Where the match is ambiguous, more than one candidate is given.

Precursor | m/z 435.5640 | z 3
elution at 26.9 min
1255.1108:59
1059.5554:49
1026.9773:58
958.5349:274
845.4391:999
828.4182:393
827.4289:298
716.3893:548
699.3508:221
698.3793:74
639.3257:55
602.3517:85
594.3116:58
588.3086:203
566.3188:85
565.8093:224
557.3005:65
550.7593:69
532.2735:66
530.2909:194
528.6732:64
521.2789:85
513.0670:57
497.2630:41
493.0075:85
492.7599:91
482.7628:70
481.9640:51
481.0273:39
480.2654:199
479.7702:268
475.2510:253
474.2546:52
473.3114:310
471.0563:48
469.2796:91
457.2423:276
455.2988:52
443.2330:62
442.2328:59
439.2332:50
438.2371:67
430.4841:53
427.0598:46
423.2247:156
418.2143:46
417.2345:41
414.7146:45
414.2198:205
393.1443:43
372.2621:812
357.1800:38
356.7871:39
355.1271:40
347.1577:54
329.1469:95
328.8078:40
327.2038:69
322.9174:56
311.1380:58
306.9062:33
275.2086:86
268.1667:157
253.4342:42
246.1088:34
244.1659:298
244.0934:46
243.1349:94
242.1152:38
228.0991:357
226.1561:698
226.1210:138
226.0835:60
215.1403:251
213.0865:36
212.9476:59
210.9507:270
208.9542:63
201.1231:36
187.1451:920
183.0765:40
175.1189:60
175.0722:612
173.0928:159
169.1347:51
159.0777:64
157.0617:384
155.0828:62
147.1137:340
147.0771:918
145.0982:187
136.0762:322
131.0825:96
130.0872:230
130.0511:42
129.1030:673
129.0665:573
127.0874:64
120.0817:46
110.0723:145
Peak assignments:
- 147.1137: y1
- 275.2086: y2
- 372.2621: y3
- 473.3114: y4
- 602.3517: y5
- 716.3893: y6
- 845.4391: y7
- 423.2247: y7 2+
- 958.5349: y8
- 479.7702: y8 2+
- 530.2909: y9 2+
- 565.8093: y10 2+
- 175.0722: b2
- 246.1088: b3
- 347.1577: b4
- 129.1030: y1-H2O
- 130.0872: y1-NH3
- 455.2988: y4-H2O
- 698.3793: y6-H2O
- 827.4289: y7-H2O
- 828.4182: y7-NH3
- 414.2198: y7-H2O 2+
- 414.7146: y7-NH3 2+
- 521.2789: y9-H2O 2+
- 557.3005: y10-NH3 2+
- 157.0617: b2-H2O
- 228.0991: b3-H2O
- 329.1469: b4-H2O
- 442.2328: b5-H2O
- 147.0771: a2
- 131.0825: int SA-CO
- 145.0982: int AT-CO
- 155.0828: int AT-H2O
- 159.0777: int SA
- 173.0928: int AT
- 187.1451: int TI-CO
- 215.1403: int TI
- 226.1561: int PK
- 243.1349: int IQ[Deamidated]
- 244.0934: int Q[Deamidated]N
- 327.2038: int TPK
- 357.1800: int IQ[Deamidated]N
Potential peptides:
1. SSATIQ[Deamidated]NETPKK, probability 95%
PTMs: deamidation on Q6
Chemical formula: C54H93N15O22
Theoretical neutral mass: 1303.6620 Da
Precursor error: +6.3 ppm
Share of listed intensity explained: 68%
Protein's organism: Homo sapiens
Neutral mass: 1303.670 Da
Residues whose order the peaks leave open: none

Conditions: The analysed material came from Homo sapiens. Digestion enzyme: trypsin. Fragmentation: HCD.